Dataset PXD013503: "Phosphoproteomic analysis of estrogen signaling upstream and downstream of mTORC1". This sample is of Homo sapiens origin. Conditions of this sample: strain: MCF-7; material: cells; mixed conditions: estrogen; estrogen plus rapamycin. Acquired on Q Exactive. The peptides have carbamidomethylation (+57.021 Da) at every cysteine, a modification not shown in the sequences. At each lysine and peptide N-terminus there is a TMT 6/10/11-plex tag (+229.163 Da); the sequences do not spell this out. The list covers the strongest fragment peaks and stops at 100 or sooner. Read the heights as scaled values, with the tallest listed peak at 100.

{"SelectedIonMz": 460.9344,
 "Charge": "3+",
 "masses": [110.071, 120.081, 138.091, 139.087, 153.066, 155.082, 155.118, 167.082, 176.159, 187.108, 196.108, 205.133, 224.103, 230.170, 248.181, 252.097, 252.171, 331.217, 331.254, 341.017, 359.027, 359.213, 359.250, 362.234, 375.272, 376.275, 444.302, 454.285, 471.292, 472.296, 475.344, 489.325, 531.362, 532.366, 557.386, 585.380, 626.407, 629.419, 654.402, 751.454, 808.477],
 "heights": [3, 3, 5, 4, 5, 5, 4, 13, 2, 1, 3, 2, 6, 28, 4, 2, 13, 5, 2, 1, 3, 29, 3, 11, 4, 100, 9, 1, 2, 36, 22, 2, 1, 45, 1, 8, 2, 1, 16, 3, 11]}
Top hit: ELLS[Phospho]PGVK, probability 0.99
Monoisotopic mass: 1379.7831 Da | Error: -1.3 ppm | Matched intensity: 77% | Observed mass: 1379.781 Da
Assigned peaks: 376.275: y1, 532.366: y3, 472.296: b2, 359.213: b1, 230.170: cleaved tag, 475.344: y2, 654.402: b4-H3PO4, 808.477: b6-H3PO4, 444.302: a2, 585.380: b3, 155.082: internal-PG, 331.217: a1, 751.454: b5-H3PO4, 359.250: y1-NH3, 629.419: y4, 454.285: b2-H2O, 557.386: a3